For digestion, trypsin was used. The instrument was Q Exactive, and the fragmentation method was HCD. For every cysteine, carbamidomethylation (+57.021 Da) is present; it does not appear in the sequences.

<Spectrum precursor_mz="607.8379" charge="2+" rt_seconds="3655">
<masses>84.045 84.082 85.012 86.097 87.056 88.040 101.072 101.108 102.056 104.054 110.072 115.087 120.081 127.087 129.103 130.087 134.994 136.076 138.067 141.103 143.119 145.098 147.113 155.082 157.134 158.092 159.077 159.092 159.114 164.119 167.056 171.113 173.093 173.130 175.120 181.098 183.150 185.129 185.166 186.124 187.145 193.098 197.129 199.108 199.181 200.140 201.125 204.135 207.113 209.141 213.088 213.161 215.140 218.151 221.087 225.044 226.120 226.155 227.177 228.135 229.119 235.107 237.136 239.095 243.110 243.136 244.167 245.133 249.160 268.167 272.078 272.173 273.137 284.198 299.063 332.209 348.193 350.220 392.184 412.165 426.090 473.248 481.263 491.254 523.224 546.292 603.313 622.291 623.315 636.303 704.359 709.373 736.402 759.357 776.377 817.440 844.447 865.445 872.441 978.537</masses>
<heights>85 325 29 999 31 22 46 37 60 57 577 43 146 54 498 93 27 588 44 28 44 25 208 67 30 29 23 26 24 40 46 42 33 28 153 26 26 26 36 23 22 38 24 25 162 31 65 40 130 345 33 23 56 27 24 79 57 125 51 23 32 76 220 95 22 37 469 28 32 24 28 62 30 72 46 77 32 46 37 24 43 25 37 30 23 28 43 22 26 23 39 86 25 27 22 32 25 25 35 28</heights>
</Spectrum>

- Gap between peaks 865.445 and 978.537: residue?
  The interval measures 113.092 and matches leucine or isoleucine (L/I), residue mass 113.084.

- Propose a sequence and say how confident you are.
  HVLMLDYVPK
Confidence: 0.99

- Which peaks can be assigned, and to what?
  86.097 → Imm-L/I
136.076 → Imm-Y
110.072 → Imm-H
129.103 → y1-H2O
244.167 → y2
209.141 → a2
84.082 → Imm-K-NH3
237.136 → b2
147.113 → y1
226.155 → y2-H2O
130.087 → y1-NH3
709.373 → b6
332.209 → b3-H2O
201.125 → int(LD-CO)
104.054 → Imm-M
350.220 → b3
603.313 → y5-H2O
481.263 → b4
101.108 → Imm-K
392.184 → int(LDY)
185.166 → int(VL-CO)
872.441 → b7
229.119 → int(LD)
491.254 → int(LDYV)
245.133 → int(LM)
978.537 → y8
473.248 → int(LMLD)
865.445 → y7
844.447 → a7
197.129 → int(VP)
523.224 → int(MLDY)
213.161 → int(VL)
88.040 → Imm-D

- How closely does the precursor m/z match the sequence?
  Theoretical m/z 607.8337; mass error +6.9 ppm.

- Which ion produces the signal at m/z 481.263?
  What appears at m/z 481.263 is b4, namely the first 4 residues (HVLM), charge 1+.